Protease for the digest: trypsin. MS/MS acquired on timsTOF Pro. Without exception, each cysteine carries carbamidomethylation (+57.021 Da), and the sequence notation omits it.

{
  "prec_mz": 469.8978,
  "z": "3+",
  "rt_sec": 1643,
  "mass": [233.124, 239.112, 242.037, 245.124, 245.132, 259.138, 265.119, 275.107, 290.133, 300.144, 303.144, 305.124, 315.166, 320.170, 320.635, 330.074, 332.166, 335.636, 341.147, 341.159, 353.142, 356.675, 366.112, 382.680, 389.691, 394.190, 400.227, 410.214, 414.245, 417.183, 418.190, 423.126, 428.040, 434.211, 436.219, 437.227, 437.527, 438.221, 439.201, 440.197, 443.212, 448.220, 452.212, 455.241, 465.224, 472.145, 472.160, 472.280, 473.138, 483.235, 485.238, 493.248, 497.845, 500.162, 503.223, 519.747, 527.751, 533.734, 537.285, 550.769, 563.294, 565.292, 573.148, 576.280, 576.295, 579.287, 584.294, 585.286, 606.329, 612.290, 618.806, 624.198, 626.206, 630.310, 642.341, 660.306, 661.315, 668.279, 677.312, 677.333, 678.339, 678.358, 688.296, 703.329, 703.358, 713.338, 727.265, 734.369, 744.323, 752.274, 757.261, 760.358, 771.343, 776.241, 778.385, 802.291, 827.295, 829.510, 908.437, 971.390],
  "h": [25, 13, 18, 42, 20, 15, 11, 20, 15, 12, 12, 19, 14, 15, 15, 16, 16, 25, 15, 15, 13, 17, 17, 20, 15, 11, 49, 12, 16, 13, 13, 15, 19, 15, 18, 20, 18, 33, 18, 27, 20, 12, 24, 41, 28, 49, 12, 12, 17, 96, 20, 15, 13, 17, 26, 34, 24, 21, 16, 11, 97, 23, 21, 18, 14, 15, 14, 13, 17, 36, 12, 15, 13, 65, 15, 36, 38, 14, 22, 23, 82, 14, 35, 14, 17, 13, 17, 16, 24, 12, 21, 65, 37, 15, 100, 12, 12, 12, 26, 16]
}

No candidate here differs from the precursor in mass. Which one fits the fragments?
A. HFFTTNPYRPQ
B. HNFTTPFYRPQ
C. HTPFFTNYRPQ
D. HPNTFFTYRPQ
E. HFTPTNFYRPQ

C (HTPFFTNYRPQ). Number of matched b and y ions: 3 for A, 2 for B, 9 for C, 2 for D and 4 for E.

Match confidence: confident, 99%
Ions assigned: [(778.385, "y6"), (563.294, "y4"), (483.235, "b4"), (630.310, "b5"), (760.358, "y6-H2O"), (400.227, "y3"), (455.241, "a4"), (612.290, "b5-H2O"), (660.306, "y5-NH3"), (465.224, "b4-H2O"), (908.437, "y7-NH3"), (527.751, "y8-H2O++"), (677.333, "y5"), (576.280, "y9-H2O++"), (389.691, "y6++"), (434.211, "NYR internal"), (713.338, "b6-H2O"), (585.286, "y9++"), (239.112, "b2")]